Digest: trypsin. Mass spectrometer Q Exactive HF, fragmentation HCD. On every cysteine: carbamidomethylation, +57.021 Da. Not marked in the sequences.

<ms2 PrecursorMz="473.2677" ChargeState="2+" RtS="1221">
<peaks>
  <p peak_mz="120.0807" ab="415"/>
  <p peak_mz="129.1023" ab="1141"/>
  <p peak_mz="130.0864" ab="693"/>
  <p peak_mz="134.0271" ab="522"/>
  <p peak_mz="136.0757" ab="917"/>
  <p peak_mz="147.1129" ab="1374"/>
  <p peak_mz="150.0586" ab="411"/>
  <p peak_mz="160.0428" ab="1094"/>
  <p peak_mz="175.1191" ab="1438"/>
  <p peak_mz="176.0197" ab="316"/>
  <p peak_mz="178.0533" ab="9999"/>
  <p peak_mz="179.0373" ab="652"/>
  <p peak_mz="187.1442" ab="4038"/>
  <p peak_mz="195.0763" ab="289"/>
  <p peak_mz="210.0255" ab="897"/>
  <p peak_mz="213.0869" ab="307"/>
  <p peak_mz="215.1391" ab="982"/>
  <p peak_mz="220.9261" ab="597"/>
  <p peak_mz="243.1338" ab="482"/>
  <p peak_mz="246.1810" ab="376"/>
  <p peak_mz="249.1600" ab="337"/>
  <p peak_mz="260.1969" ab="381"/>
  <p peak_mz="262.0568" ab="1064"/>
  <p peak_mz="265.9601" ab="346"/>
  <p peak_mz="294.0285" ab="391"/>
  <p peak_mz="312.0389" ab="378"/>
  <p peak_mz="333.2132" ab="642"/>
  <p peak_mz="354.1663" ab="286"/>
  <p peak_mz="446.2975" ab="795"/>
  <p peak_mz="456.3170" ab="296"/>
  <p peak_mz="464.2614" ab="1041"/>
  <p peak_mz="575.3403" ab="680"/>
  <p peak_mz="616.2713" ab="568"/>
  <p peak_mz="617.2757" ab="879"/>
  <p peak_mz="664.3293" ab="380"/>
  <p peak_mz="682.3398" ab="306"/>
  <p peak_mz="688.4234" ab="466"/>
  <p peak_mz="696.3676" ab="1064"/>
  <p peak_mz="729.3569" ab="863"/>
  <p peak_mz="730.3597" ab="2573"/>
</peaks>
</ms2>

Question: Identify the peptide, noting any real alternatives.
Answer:
#1 QELELSVK (near certain, 99%)

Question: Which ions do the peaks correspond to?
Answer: y1-H2O+ (129.1023), y1-NH3+ (130.0864), y1+ (147.1129), y4-NH3++ (215.1391), y2+ (246.1810), y3+ (333.2132), b3-NH3+ (354.1663), y4+ (446.2975), parent-H2O++ (464.2614), y5+ (575.3403), b6-H2O+ (682.3398), y6+ (688.4234)

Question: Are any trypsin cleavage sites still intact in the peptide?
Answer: Missed cleavages: none.

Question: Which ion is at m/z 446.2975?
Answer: m/z 446.2975 = y4+; the last 4 residues (LSVK), charge 1+.